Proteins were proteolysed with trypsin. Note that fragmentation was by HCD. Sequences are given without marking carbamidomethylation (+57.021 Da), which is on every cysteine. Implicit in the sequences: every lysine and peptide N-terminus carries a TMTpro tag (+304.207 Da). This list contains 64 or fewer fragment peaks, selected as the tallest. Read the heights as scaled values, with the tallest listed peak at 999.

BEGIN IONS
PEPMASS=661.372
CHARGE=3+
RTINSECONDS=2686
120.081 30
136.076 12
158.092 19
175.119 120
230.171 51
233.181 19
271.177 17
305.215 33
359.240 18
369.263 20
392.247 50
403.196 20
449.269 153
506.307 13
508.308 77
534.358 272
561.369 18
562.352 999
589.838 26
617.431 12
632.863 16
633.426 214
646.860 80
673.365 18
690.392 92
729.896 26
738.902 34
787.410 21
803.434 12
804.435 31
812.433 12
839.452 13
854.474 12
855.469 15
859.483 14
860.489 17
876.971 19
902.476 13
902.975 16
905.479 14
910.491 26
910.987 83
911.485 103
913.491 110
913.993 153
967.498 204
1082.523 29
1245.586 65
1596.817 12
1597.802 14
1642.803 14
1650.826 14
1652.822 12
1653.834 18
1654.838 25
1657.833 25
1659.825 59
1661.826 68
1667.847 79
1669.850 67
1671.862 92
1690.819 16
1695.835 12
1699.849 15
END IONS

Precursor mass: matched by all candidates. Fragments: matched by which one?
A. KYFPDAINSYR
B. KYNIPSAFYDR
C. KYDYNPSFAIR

Option C. Matched fragment ions of the b and y series: 4 for A, 4 for B and 14 for C.

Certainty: high, 99%
Labelled peaks:
y1: 175.119
y3: 359.240
y4: 506.307
y6: 690.392
y7: 804.435
y8: 967.498
y9: 1082.523
y10: 1245.586
b1^2: 369.263
b3^2: 508.308
b4^2: 589.838
b5^2: 646.860
b7^2: 738.902
b8^2: 812.433
y1-NH3: 158.092
y2-NH3: 271.177
y6-NH3: 673.365
y7-NH3: 787.410
b7-H2O^2: 729.896
b8-H2O^2: 803.434
int(PSFA): 403.196
imm(F): 120.081
imm(Y): 136.076
cleaved tag: 305.215